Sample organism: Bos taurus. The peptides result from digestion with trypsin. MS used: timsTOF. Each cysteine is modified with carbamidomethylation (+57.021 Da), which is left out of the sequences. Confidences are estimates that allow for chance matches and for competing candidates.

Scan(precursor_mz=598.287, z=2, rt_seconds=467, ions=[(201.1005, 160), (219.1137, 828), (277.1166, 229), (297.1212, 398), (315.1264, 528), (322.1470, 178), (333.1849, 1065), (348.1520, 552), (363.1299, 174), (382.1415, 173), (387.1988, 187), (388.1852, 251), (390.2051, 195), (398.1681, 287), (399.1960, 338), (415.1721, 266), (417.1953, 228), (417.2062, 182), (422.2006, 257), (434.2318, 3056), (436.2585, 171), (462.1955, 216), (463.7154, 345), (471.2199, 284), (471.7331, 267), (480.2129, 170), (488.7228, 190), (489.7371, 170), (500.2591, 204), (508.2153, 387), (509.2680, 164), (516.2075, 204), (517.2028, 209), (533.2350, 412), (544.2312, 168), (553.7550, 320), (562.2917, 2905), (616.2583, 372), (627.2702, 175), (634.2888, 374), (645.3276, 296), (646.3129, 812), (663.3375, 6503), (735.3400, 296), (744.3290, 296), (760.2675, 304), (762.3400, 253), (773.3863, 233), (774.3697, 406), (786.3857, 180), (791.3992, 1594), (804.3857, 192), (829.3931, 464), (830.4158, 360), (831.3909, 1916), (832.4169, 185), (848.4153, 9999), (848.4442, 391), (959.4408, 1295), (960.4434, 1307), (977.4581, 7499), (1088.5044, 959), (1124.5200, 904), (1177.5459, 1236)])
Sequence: AFEGQTQTGTR [0.99]
Theoretical neutral mass: 1194.5629 Da | Share of listed intensity explained: 82% | Bonds covered: 8 of 10 | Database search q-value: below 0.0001 | Protein match: Solute carrier family 2, facilitated glucose transporter member 3 (SLC2A3, P58352) | Protein positions: 464-474 | Observed mass: 1194.559 Da | Order taken from the database: G9-R11
Peak assignments:
mz,ion
201.1005,b2-H2O
219.1137,b2
277.1166,int. FE
315.1264,int. EGQ
333.1849,y3
348.1520,b3
387.1988,y7-H2O²⁺
417.2062,y4-NH3
434.2318,y4
462.1955,int. FEGQ
516.2075,b5-NH3
533.2350,b5
553.7550,y10-H2O²⁺
562.2917,y5
616.2583,b6-H2O
634.2888,b6
645.3276,y6-H2O
646.3129,y6-NH3
663.3375,y6
744.3290,b7-H2O
762.3400,b7
773.3863,y7-H2O
774.3697,y7-NH3
791.3992,y7
830.4158,y8-H2O
831.3909,y8-NH3
848.4153,y8
959.4408,y9-H2O
960.4434,y9-NH3
977.4581,y9
1124.5200,y10